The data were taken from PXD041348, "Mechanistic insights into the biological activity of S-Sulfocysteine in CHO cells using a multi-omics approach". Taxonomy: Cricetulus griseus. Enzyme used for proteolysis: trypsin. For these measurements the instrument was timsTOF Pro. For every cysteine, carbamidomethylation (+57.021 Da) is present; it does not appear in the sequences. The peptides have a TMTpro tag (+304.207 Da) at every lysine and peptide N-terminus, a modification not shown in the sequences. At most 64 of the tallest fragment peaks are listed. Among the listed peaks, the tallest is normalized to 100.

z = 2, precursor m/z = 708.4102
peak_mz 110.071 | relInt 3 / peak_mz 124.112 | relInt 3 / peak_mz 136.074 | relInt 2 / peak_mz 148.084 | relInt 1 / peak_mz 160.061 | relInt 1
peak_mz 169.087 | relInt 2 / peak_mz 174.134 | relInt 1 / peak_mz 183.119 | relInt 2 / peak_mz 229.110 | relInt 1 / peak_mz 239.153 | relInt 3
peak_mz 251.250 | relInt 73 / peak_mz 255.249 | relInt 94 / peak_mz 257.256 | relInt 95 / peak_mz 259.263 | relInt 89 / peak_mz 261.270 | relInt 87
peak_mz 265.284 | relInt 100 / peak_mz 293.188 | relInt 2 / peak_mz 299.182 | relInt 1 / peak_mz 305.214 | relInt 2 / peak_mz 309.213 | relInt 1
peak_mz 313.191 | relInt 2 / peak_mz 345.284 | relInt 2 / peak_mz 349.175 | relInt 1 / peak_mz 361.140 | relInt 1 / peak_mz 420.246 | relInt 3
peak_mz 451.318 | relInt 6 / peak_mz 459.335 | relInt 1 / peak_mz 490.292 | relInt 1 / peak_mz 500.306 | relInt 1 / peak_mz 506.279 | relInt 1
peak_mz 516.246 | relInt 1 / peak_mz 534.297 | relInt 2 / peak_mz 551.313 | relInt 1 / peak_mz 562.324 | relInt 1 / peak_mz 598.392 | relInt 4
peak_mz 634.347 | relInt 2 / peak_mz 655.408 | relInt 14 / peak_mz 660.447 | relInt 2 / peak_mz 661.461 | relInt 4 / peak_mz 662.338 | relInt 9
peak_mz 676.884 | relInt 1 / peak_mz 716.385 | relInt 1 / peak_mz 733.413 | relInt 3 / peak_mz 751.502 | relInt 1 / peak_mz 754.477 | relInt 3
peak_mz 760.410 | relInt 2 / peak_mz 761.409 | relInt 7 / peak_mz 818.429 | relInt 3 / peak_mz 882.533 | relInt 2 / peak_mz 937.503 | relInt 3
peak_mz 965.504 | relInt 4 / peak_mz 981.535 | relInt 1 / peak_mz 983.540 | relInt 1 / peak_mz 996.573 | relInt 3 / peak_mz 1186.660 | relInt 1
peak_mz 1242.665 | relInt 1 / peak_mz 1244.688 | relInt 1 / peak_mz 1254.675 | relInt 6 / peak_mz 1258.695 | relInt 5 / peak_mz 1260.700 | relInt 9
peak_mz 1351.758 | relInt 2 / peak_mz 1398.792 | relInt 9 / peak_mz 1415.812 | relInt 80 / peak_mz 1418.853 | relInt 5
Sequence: DNQVGFK, fairly confident, 85%
Mods: only the fixed ones
Intensity explained: 18%
Backbone bonds with an ion: 6 of 6
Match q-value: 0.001
Neutral mass: 1414.806 Da
Peptide ends: one end was not made by the enzyme
Stretches of unproven order: none
Labelled peaks:
305.214 intact tag
451.318 y1+
598.392 y2+
634.347 a3+
655.408 y3+
662.338 b3+
733.413 a4+
754.477 y4+
761.409 b4+
818.429 b5+
882.533 y5+
937.503 a6+
965.504 b6+
996.573 y6+
1415.812 parent+